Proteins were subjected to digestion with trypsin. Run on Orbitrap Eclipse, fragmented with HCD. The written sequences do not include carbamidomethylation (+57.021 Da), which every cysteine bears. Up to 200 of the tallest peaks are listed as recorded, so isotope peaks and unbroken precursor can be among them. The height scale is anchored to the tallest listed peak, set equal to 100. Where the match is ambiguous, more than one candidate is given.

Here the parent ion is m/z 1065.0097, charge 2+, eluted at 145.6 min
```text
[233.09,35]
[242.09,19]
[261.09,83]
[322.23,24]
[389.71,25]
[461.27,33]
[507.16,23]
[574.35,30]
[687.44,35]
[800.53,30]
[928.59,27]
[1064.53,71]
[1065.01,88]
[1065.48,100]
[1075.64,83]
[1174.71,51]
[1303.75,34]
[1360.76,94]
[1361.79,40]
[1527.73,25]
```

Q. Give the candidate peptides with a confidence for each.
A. MEMDDFGEVFQILLNTVK 0.99

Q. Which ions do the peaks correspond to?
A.
| m/z | ion |
|---|---|
| 461.27 | y_4 |
| 574.35 | y_5 |
| 687.44 | y_6 |
| 800.53 | y_7 |
| 928.59 | y_8 |
| 1075.64 | y_9 |
| 1174.71 | y_10 |
| 1303.75 | y_11 |
| 1360.76 | y_12 |
| 261.09 | b_2 |
| 507.16 | b_4 |
| 233.09 | a_2 |
| 1065.01 | parent^2+ |

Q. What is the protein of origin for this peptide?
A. Protein diaphanous homolog 1 (Diaph1, A0A9J7J7U5), residues 385 to 402.

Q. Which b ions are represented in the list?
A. b2 and b4.

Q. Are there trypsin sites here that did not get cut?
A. Zero.